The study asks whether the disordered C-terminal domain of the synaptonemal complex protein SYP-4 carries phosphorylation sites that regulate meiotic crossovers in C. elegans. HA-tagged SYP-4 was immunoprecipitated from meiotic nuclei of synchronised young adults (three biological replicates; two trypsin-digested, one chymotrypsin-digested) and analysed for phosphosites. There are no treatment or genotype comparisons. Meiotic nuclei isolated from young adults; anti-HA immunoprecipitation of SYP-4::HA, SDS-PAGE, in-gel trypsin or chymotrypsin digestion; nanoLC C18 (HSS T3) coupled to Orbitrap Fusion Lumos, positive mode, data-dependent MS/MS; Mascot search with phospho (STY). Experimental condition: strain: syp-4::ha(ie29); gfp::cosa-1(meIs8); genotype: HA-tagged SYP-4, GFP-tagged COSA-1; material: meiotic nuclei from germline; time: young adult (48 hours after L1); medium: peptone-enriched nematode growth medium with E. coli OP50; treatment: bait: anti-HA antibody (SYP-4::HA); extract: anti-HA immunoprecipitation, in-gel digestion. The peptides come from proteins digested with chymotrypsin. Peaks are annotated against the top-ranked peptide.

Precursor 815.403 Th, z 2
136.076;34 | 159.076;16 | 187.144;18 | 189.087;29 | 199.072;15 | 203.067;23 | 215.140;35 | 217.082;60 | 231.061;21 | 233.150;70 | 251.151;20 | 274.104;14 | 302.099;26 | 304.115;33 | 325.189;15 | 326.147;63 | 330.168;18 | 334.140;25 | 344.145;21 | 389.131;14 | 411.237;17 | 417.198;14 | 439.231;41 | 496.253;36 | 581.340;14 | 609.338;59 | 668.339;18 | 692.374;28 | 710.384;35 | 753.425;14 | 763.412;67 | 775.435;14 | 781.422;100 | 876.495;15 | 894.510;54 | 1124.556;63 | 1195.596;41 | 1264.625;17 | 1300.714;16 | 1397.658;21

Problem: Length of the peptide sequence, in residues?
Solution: Residues: 16.

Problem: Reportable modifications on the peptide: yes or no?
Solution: None to report.

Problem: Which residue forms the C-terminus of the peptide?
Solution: Leucine or isoleucine [L/I].

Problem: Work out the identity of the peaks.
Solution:
int AS	159.076
b2+	189.087
int DT-H2O	199.072
int SD	203.067
y2-H2O+	215.140
int DT	217.082
int DD	231.061
y2+	233.150
int HL	251.151
int DAS	274.104
int DDA	302.099
int SDT	304.115
b3+	326.147
y3-H2O+	330.168
int IDD	344.145
int DDAS	389.131
a4+	411.237
y4-H2O+	417.198
b4+	439.231
b5+	496.253
a6+	581.340
b6+	609.338
b7-H2O+	692.374
b7+	710.384
a8+	753.425
b8-H2O+	763.412
b8+	781.422
b9-H2O+	876.495
b9+	894.510
b11+	1124.556
b12+	1195.596
b13-H2O+	1264.625
b14+	1397.658

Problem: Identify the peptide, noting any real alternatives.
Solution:
1. TSHLGITAIDDASDTL 99%

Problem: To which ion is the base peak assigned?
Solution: m/z 781.422: b8+, the first 8 residues (TSHLGITA), charge 1+.

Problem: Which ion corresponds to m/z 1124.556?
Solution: mz=1124.556; ion=b11+; description=the first 11 residues (TSHLGITAIDD), charge 1+

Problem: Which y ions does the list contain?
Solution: y2.